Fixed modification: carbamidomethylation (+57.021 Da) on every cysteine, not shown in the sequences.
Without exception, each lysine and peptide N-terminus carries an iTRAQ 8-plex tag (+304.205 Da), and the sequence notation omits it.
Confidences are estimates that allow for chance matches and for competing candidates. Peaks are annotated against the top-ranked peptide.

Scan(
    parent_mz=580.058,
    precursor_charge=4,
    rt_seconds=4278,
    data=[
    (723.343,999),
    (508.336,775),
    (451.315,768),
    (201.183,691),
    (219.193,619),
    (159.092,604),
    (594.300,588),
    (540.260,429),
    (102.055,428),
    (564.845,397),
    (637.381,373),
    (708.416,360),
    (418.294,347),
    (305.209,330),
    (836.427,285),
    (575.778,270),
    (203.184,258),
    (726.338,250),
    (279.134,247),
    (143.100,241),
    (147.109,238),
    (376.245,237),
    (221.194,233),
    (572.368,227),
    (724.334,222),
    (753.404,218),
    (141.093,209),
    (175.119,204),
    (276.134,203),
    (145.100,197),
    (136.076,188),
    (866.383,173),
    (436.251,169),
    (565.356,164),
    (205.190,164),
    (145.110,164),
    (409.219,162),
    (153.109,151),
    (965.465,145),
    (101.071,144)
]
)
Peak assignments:
  451.315 y1 +K
  508.336 y2 +G
  637.381 y3 +E
  708.416 y4 +A
  594.300 b3 +SSD
  723.343 b4 +E
  836.427 b5 +I
  965.465 b6 +E
  101.071 imm. Q
  102.055 imm. E
  305.209 tag ion
Proposed peptides:
- SSDEIENAFQALAEGK [99%]
Modifications: only the fixed ones
Formula: C86[13C]14H161N25[15N]2O35
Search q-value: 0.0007
Organism: Homo sapiens
Neutral mass: 2316.203 Da
Order not fixed by the main ion series: S1-D3, N7-L12

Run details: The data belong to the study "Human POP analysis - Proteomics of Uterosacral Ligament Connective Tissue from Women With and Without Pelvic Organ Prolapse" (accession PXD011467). Organism(s): Homo sapiens. Sample details: material: uterosacral ligament connective tissue. The digesting enzyme was trypsin. Recorded on Q Exactive.